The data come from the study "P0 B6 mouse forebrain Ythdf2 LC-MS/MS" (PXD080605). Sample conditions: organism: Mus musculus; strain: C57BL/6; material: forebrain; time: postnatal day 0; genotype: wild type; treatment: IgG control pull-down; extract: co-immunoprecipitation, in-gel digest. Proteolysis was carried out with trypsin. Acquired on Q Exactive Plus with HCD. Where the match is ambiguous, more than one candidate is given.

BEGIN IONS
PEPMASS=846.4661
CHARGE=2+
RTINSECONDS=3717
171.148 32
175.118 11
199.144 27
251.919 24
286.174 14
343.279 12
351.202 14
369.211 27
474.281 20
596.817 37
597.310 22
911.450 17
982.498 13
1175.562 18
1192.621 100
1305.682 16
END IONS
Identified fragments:
175.12	y1+
474.28	y3+
911.45	y6+
982.50	y7+
1192.62	y9+
596.82	y9++
1305.68	y10+
199.14	b2+
286.17	b3+
369.21	b4-H2O+
171.15	a2+
Suggested sequence: VVSTLPIAH(cam)QDWLR
Est. probability: 0.45
Runners-up: VVSTLPIAHQD(cam)WLR, probability 0.25
Same sequence; the site is what is uncertain.
Neutral mass: 1690.918 Da